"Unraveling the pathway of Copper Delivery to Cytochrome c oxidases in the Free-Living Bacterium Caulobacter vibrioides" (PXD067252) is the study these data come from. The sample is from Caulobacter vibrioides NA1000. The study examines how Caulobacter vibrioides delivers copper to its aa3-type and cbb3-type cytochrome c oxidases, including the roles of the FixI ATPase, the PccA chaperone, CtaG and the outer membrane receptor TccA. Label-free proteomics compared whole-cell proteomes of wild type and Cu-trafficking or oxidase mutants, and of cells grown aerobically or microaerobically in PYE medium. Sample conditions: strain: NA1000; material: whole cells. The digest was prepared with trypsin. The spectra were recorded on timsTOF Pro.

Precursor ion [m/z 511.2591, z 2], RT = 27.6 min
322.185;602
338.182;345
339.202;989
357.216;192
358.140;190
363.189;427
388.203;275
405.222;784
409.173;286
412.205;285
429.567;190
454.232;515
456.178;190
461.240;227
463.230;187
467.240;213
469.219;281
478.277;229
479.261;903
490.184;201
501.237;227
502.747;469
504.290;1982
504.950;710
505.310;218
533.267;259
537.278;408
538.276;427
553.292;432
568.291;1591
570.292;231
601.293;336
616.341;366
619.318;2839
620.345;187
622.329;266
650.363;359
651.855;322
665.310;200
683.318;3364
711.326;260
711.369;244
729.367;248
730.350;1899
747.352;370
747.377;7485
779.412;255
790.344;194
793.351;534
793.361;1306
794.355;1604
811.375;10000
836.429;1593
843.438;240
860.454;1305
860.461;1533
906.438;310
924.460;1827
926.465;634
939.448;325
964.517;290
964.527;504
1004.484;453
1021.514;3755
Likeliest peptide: PIQDVM[Oxidation]FR
Assignment confidence: confident, 99%
Other contenders: nothing close
Modified residues: oxidation on M6 | Molecular formula: C45H72N12O13S | Theoretical neutral mass: 1020.5063 Da | Matched intensity: 71% | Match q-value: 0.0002 | From protein: TonB-dependent outer membrane receptor ChvT (chvT, A0A0H3CCA6) | Location: 741-748 | Measured neutral mass: 1020.504 Da | Residues whose order the peaks leave open: F7-R8
Peak identities: 322.185 -> y2; 469.219 -> y3; 568.291 -> y4; 683.318 -> y5; 811.375 -> y6; 924.460 -> y7; 339.202 -> b3; 454.232 -> b4; 553.292 -> b5; 405.222 -> y3-CH4SO; 504.290 -> y4-CH4SO; 619.318 -> y5-CH4SO; 665.310 -> y5-H2O; 747.377 -> y6-CH4SO; 793.361 -> y6-H2O; 794.355 -> y6-NH3; 860.461 -> y7-CH4SO; 479.261 -> prec-CH4SO 2+; 502.747 -> prec-NH3 2+; 1021.514 -> prec